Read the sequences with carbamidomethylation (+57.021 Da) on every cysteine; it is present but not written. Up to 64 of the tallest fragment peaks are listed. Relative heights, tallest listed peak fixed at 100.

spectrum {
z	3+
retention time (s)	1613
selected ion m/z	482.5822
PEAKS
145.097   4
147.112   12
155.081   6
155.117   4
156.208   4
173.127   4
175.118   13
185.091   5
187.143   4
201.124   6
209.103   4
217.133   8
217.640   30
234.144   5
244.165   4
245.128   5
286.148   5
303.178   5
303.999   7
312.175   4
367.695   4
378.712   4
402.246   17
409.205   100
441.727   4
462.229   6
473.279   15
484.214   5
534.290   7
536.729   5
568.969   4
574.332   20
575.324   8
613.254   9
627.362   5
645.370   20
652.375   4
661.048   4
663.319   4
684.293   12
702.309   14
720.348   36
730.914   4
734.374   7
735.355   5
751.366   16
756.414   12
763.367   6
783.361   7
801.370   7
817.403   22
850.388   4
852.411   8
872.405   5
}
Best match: ETDREAVATAVQR
Reliability: secure, 99%
Monoisotopic mass: 1444.7270 Da
Explained intensity: 29%
Backbone bonds with an ion: 7 of 12
From protein: Exocyst complex component 3 (EXOC3, Q0V8C2)
Location: 3-15
Species: Bos taurus
Stretches of unproven order: E1-A6
Identified fragments:
175.118	y1
303.178	y2
402.246	y3
473.279	y4
574.332	y5
645.370	y6
702.309	b6
801.370	b7
872.405	b8
286.148	y2-NH3
627.362	y6-H2O
484.214	b4-H2O
613.254	b5-H2O
684.293	b6-H2O
783.361	b7-H2O

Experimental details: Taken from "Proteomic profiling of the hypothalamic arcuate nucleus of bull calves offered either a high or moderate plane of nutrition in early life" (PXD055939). The sample originates from Bos taurus. Tissue homogenised with beads, protein extracted and digested with the PreOmics iST kit; peptides in 3% acetonitrile/0.1% formic acid analysed by label-free nanoLC-MS/MS on an M-Class UPLC coupled to a Q Exactive HF-X; MaxQuant/Andromeda search. Sample conditions: material: hypothalamic arcuate nucleus. Digested with trypsin. The method of fragmentation was HCD.